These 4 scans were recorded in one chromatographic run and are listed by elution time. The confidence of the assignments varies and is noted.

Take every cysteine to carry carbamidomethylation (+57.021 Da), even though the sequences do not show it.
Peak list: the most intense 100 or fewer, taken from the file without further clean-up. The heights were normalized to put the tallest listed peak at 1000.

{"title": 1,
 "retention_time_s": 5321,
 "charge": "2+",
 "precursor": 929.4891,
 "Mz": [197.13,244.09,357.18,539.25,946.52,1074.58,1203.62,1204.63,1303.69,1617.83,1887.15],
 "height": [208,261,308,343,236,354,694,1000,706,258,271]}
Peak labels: y10 946.52, y11 +Q 1074.58, y12 +E 1203.62, b3 +QID 357.18, b5-NH3 539.25, internal-DQ 244.09, y12 13C 1204.63
Leading candidate: QIDQAVEQGATLLTGGTR (prob. 60%)

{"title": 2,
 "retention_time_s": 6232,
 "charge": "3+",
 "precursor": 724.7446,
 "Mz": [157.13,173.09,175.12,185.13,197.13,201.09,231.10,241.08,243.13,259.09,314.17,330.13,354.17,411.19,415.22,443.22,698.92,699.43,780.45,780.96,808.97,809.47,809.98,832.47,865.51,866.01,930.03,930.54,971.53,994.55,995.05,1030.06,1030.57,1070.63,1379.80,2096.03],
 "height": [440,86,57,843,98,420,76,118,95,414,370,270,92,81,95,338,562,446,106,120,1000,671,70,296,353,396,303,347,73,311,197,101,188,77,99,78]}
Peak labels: y1 +R 175.12, y8 832.47, y13 2+ 698.92, y14 2+ +Y 780.45, y15 2+ +G 808.97, y16 2+ +I 865.51, y17 2+ +E 930.03, y18 2+ +E 994.55, y19 2+ +A 1030.06, b2 +IA 185.13, b3 +E 314.17, b4 +E 443.22, y9-NH3 971.53, y10-NH3 1070.63, y13-NH3 1379.80, a2 157.13, a4 415.22, internal-AE-CO 173.09, internal-PV 197.13, internal-AE 201.09, internal-EE-CO 231.10, internal-EE-H2O 241.08, internal-EI 243.13, internal-EE 259.09, internal-AEE 330.13, y13 2+ 13C 699.43, y14 2+ 13C 780.96, y15 2+ 13C 809.47, y16 2+ 13C 866.01, y18 2+ 13C 995.05, y19 2+ 13C 1030.57
Leading candidate: IAEEIGYPVLVRPSFVLGGR (prob. 90%)
Formula: C101H162N26O27; Explained intensity: 93%; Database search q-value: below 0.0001

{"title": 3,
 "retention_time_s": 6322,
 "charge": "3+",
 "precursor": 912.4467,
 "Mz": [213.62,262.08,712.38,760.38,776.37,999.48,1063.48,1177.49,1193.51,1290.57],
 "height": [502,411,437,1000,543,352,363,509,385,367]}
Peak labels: y7 776.37, y10 +ATD 1063.48, b2 +NM[+15.9949] 262.08, b12 1177.49, b13 +I 1290.57, y10-CH4SO 999.48
Leading candidate: NM[+15.9949]ITGAAQMDGAILVVAATDGPM[+15.9949]AQTR (prob. 55%)

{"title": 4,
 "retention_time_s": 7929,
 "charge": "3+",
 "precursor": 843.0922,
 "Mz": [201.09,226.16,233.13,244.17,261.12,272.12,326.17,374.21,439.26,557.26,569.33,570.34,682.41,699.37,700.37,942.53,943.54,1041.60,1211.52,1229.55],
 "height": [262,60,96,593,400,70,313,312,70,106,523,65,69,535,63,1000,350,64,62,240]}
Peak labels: y2 +PK 244.17, y5 +PID 569.33, y6 +L 682.41, y8 +PY 942.53, y9 +V 1041.60, b2 +AE 201.09, b3 +A 272.12, b6 +EGV 557.26, b12 1229.55, y2-H2O 226.16, internal-PY-CO 233.13, internal-PY 261.12, internal-PID 326.17, internal-PYL 374.21, internal-LPID 439.26, internal-PYLPID 699.37
Leading candidate: AEAEGVTVDDIEWAVPYLPIDPK (prob. 90%)
Formula: C116H175N25O38; Explained intensity: 90%; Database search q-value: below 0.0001

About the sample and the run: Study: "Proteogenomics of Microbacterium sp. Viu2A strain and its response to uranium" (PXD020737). The sample was taken from Microbacterium sp. Proteins separated briefly by SDS-PAGE, excised as polyacrylamide bands, trypsin-digested; peptides analysed by nanoLC-MS/MS on a Q Exactive HF with a 180-min gradient. Recorded for this sample: strain: Viu2A. Proteins were digested with trypsin. The data come from Q Exactive HF.